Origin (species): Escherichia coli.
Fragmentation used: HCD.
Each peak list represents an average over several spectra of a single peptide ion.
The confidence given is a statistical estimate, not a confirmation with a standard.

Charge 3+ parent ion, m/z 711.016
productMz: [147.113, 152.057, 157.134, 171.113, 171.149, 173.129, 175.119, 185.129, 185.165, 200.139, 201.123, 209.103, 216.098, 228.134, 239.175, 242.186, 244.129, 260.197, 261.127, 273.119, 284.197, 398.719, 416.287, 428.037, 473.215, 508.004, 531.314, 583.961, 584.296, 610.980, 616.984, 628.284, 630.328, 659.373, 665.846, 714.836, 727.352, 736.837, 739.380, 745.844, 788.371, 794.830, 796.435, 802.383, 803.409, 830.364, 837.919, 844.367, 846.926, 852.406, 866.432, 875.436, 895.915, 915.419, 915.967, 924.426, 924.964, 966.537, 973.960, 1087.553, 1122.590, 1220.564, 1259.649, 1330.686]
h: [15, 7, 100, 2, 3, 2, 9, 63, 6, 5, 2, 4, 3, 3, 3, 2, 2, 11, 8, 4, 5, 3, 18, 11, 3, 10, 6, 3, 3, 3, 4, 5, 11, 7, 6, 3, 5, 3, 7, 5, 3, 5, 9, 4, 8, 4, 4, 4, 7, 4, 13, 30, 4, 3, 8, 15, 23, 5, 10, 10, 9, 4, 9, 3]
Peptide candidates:
* AIVGSGAFAHSS[Phospho]GIHQDGVLK | weak
* AIVGSGAFAHS[Phospho]SGIHQDGVLK | weak
These differ only in where the modification sits.
Organism: Escherichia coli
Labelled peaks, taking the likeliest candidate: y1+ at 147.113 | a2+ at 157.134 | int(GI) at 171.113 | b2+ at 185.129 | int(AH) at 209.103 | int(SGA) at 216.098 | y2-H2O+ at 242.186 | int(VGS) at 244.129 | y2+ at 260.197 | int(GSGA) at 273.119 | b3+ at 284.197 | y7++ at 398.719 | y4+ at 416.287 | y5+ at 531.314 | y12-H3PO4++ at 630.328 | y6+ at 659.373 | y13-H3PO4++ at 665.846 | y13++ at 714.836 | b15++ at 736.837 | y14-H3PO4++ at 739.380 | y14++ at 788.371 | y7+ at 796.435 | y16-H3PO4++ at 803.409 | y17-H3PO4++ at 846.926 | y16++ at 852.406 | y18-H3PO4++ at 875.436 | y17++ at 895.915 | y18-H2O++ at 915.419 | y18++ at 924.426 | y19-H3PO4++ at 924.964 | y9+ at 966.537 | y19++ at 973.960 | y11-H3PO4+ at 1122.590 | y11+ at 1220.564 | y12-H3PO4+ at 1259.649 | y13-H3PO4+ at 1330.686